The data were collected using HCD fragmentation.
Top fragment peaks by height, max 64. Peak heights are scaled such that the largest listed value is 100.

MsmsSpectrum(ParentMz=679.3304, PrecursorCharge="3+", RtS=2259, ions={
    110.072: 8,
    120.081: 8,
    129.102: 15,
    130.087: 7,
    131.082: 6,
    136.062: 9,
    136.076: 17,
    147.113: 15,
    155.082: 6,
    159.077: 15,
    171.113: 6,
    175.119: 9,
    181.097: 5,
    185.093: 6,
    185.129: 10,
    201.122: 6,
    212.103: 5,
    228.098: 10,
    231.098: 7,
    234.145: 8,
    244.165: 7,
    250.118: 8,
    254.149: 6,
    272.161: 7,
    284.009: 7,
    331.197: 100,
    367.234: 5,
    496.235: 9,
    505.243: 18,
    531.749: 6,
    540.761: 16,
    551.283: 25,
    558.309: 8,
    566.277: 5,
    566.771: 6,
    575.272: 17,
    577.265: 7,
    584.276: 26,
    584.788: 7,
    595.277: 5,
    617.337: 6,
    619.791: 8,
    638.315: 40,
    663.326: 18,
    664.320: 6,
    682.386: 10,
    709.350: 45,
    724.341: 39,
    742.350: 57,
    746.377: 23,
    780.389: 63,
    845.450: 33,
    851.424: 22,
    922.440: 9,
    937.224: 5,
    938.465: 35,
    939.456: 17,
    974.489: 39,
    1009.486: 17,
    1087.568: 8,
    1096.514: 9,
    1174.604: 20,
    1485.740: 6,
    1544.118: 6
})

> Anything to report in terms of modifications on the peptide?
The answer is no.

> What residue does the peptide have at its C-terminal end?
K, lysine.

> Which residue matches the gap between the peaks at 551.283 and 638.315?
That is a gap of 87.032, so it matches serine (S) (residue mass 87.032).

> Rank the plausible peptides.
EASHLGFPTSASAAASGYPSK (prob. 99%)

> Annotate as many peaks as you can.
y1 at 147.113 | y2 at 234.145 | y3 at 331.197 | y5 at 551.283 | y6 at 638.315 | y7 at 709.350 | y8 at 780.389 | y9 at 851.424 | y10 at 938.465 | y11 at 1009.486 | y11 2+ at 505.243 | y12 at 1096.514 | b6 at 595.277 | b7 at 742.350 | b14 2+ at 664.320 | y1-H2O at 129.102 | y1-NH3 at 130.087 | b6-H2O at 577.265 | b7-H2O at 724.341 | b9-H2O at 922.440 | b11-H2O 2+ at 540.761 | b12-H2O 2+ at 584.276 | b13-H2O 2+ at 619.791 | internal AS-CO at 131.082 | internal AS at 159.077 | internal LG at 171.113 | internal PS at 185.093 | immonium H at 110.072 | immonium F at 120.081 | immonium Y at 136.076

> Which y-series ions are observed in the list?
y1, y2, y3, y5, y6, y7, y8, y9, y10, y11 and y12.

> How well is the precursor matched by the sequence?
Referenced to the computed m/z of 679.3288, the error is +2.3 ppm.

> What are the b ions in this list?
b6, b7 and b14.

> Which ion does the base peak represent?
The peak at m/z 331.197 is y3: the last 3 residues (PSK), charge 1+.